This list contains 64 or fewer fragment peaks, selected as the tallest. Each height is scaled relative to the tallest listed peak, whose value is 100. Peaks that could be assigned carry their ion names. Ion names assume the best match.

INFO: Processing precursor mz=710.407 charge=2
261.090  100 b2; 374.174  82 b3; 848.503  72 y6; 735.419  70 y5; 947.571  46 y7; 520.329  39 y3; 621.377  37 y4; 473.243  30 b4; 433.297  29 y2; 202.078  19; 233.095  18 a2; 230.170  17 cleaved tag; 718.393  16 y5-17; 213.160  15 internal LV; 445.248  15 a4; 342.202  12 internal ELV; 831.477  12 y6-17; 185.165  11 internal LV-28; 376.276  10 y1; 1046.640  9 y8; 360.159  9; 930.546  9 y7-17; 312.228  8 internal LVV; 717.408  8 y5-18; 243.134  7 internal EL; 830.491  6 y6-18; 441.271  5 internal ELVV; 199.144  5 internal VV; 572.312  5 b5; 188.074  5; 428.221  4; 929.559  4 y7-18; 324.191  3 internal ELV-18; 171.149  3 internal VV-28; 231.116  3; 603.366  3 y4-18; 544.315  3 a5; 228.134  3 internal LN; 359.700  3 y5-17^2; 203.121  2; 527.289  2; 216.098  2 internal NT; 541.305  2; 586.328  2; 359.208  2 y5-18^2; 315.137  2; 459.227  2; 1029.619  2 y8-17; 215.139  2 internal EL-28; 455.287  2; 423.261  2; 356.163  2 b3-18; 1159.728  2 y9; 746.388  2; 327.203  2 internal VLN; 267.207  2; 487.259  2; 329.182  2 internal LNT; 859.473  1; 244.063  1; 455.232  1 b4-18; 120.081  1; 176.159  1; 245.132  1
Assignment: MELVVLNTSGK[+229.1629]
Confidence in the match: 99%
Mods: a TMT 6/10/11-plex tag on K11; Theoretical neutral mass: 1418.8006 Da; Share of listed intensity explained: 91%; Cleavages seen: 9 of 10; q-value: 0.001

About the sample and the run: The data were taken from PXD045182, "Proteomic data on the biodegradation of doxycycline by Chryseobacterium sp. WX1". The sample analysed here came from Chryseobacterium sp. P567. Proteolysis was carried out with trypsin. MS/MS on Orbitrap Exploris 480, fragmentation by HCD.